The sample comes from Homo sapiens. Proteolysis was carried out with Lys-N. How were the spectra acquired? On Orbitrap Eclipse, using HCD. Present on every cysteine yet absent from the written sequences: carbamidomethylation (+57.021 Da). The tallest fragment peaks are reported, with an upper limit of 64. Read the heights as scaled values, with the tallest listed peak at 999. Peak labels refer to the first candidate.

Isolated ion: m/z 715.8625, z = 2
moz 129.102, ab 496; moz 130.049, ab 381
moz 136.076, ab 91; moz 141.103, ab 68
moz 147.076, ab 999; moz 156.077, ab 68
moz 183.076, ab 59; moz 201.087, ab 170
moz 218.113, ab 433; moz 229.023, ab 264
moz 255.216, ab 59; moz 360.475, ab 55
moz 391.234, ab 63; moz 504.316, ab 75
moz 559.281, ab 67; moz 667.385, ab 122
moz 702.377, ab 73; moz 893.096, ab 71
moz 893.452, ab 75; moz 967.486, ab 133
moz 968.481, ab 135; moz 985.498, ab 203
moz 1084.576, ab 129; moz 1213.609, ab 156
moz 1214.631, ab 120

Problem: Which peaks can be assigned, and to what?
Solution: y1 = 147.08, y2 = 218.11, b3 = 391.23, b4 = 504.32, b5 = 667.39, b9 = 985.50, b10 = 1084.58, b11 = 1213.61, y1-NH3 = 130.05, y2-NH3 = 201.09, b9-H2O = 967.49, b9-NH3 = 968.48, Imm-Y = 136.08

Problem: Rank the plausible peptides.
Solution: KVYIYSSGSVEAQ
Conf.: 0.99

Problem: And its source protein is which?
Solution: Enolase-phosphatase E1 (ENOPH1, Q9UHY7), residues 148 to 160.

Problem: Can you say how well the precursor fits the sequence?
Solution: By calculation the m/z is 715.8617, which means an error of +1.1 ppm.

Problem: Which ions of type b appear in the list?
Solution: b3, b4, b5, b9, b10 and b11.